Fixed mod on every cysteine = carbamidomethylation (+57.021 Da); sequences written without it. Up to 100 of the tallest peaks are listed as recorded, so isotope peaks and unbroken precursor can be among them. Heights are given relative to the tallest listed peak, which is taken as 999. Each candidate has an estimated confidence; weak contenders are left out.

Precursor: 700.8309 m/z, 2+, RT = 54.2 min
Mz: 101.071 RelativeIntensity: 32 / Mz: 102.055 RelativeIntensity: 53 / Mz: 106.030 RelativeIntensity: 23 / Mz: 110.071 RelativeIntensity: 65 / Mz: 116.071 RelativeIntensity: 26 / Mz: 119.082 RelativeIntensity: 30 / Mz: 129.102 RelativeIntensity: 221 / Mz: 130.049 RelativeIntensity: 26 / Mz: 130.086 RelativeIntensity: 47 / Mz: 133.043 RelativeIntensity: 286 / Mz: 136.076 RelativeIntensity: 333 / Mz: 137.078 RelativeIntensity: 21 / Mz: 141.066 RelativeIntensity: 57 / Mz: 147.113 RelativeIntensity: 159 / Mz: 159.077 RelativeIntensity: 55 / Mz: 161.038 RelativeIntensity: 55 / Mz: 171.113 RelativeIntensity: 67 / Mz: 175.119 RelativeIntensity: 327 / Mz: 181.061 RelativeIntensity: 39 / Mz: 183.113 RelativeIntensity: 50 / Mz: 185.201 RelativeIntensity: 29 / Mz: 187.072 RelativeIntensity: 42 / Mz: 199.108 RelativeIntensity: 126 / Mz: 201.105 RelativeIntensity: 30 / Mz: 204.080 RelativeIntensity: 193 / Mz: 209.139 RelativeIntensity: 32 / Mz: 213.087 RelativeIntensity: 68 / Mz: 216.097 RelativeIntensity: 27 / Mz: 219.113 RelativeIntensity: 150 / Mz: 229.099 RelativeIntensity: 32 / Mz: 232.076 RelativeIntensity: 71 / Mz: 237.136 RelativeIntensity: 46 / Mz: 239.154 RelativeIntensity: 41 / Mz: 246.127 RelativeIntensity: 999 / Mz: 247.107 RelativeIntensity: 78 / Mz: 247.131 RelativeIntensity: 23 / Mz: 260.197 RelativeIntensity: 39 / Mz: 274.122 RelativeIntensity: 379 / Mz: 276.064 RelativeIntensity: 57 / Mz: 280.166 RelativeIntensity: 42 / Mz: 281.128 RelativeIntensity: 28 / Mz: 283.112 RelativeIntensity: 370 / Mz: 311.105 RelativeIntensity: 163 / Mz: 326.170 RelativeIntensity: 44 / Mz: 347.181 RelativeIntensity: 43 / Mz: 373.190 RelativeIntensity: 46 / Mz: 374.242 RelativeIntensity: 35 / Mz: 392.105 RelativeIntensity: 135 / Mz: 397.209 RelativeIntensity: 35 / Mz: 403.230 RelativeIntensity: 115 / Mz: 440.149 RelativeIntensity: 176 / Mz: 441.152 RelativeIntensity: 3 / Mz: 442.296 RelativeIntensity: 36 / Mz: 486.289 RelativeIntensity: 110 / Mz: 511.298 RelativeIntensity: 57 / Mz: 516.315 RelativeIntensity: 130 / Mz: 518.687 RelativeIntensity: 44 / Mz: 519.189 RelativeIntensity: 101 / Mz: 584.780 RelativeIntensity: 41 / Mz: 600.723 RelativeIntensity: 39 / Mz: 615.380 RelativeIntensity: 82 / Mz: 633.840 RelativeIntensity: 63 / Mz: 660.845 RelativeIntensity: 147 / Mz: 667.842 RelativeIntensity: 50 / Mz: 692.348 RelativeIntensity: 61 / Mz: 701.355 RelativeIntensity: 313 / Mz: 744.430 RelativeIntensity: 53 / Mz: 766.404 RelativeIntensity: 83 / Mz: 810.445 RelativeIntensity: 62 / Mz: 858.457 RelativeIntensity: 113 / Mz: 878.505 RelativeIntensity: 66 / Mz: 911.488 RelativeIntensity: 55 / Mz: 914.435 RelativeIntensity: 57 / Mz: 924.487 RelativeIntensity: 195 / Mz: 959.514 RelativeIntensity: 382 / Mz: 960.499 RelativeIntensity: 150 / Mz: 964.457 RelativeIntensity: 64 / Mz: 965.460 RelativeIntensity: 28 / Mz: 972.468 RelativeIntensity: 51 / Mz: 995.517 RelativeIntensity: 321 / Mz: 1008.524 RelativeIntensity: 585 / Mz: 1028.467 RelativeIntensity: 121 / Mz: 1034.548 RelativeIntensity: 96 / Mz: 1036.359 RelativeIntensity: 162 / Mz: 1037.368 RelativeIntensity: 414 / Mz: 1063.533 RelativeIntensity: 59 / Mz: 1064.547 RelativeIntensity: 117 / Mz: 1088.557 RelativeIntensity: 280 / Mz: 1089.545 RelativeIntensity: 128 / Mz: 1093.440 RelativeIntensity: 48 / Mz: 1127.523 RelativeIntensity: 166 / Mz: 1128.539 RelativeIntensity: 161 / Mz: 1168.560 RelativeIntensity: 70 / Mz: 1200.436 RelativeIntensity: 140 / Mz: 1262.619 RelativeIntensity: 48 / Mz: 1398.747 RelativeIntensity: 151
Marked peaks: 101.071 -> Q immonium, 129.102 -> y1-H2O+, 130.086 -> y1-NH3+, 133.043 -> a1+, 136.076 -> Y immonium, 137.078 -> Y immonium isotope, 147.113 -> y1+, 246.127 -> a2+, 247.131 -> a2+ isotope, 260.197 -> y2+, 274.122 -> b2+, 373.190 -> b3+, 374.242 -> y3+, 766.404 -> y6+, 1028.467 -> y8+, 1063.533 -> y9-CH4SO+, 1127.523 -> y9+
First choice: CIVDM[Oxidation]TYQNLK
Certainty: confident, 99%
Error: -0.2 ppm
Matched intensity: 27%
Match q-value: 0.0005
Protein's organism: Drosophila melanogaster
Stretches of unproven order: C1-I2, D4-M5, T6-Q8

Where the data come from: The biological material was derived from Drosophila melanogaster. Sample conditions: strain: w1118; material: sperm from seminal vesicles; time: 7 days old; medium: cornmeal medium. Proteolysis was carried out with trypsin. Spectra from Q Exactive.